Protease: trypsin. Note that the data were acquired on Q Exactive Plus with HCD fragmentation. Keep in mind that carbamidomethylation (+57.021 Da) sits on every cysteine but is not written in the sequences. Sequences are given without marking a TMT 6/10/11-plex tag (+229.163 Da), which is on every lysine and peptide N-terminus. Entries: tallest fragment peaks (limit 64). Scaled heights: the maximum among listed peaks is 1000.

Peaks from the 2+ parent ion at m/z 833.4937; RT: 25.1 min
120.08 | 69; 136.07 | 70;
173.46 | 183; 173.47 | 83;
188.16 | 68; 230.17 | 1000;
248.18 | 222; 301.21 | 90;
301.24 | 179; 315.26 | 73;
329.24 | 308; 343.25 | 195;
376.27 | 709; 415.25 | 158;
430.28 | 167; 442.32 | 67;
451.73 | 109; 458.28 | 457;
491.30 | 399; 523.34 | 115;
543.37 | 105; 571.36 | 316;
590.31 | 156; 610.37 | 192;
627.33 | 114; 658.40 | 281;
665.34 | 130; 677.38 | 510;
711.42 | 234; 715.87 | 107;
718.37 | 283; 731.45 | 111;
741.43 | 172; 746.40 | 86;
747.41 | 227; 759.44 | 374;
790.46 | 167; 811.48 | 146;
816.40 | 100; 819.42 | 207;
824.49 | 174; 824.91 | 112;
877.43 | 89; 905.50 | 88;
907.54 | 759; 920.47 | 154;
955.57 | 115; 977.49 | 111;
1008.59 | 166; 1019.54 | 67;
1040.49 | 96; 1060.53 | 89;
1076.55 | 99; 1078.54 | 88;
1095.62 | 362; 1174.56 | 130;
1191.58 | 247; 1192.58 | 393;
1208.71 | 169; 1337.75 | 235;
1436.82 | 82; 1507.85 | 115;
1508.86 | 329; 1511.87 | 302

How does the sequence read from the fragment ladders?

Precursor: m/z 833.4937; charge: 2+; neutral mass: 1664.973 Da.

y ladder, read from the C-terminal end, beginning with water plus a proton (19.018):
y1 376.27: +357.25 = K(+229.16)
y2 523.34: +147.07 = F
y3 610.37: +87.03 = S
y4 711.42: +101.05 = T
y6 907.54: +196.12 = possibly P + V
y7 1008.59: +101.05 = T
y8 1095.62: +87.03 = S
y9 1208.71: +113.09 = L/I
y10 1337.75: +129.04 = E
Subtract the last y ion from the whole peptide (MH+): 328.23 = V with the terminal +229.16

b ions, from the N-terminus, starting at a proton (1.007):
b1 329.24: +328.23 = V with the terminal +229.16
b2 458.28: +129.04 = E
b3 571.36: +113.08 = L/I
b4 658.40: +87.04 = S
b5 759.44: +101.04 = T
b7 955.57: +196.13 = possibly P + V

The steps fix VELST<gap 196.13>TSFK, where a mass stands for residues that they leave open. Any L could be I.

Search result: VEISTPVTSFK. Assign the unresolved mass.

196.13 = PV (calculated 196.121)
Its calculated mass is 1664.975 Da, and the precursor gives 1664.973.

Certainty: very strong
Interpreted peaks:
- y_1, 376.27
- y_2, 523.34
- y_3, 610.37
- y_4, 711.42
- y_6, 907.54
- y_7, 1008.59
- y_8, 1095.62
- y_9, 1208.71
- y_10, 1337.75
- b_1, 329.24
- b_2, 458.28
- b_3, 571.36
- b_4, 658.40
- b_5, 759.44
- b_7, 955.57
- b_5-18, 741.43
- a_1, 301.24
- a_2, 430.28
- a_3, 543.37
- a_5, 731.45
- parent-18^2+, 824.49
- imm. F, 120.08
- whole tag, 230.17